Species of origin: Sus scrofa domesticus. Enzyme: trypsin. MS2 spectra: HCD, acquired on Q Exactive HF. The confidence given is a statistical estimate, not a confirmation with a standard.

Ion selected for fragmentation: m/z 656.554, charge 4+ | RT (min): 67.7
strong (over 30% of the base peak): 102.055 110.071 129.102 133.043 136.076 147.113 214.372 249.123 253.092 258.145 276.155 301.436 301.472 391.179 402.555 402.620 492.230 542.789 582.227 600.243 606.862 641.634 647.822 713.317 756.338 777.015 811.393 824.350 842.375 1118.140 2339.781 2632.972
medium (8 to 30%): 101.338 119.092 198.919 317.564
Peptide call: EFHDAIEC(cam)TGIHKSEITYTDEK (prob. 90%)
Modifications: carbamidomethylation on C8
Formula: C113H171N29O41S
Theoretical neutral mass: 2622.1908 Da
Cleavages seen: 9 of 21
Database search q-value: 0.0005
Stretches of unproven order: E1-A5, T9-I16, T17-Y18
Annotation:
y1 +K: 147.113
y2 +E: 276.155
y3 +D: 391.179
y4 +T: 492.230
y6 +TY: 756.338
y14^2: 811.393
b5: 600.243
b6 +I: 713.317
b7 +E: 842.375
y1-H2O: 129.102
y2-H2O: 258.145
b5-H2O: 582.227
b7-H2O: 824.350
a1: 102.055
a2: 249.123
internal-HD: 253.092
Imm-H: 110.071
Imm-C(cam): 133.043
Imm-Y: 136.076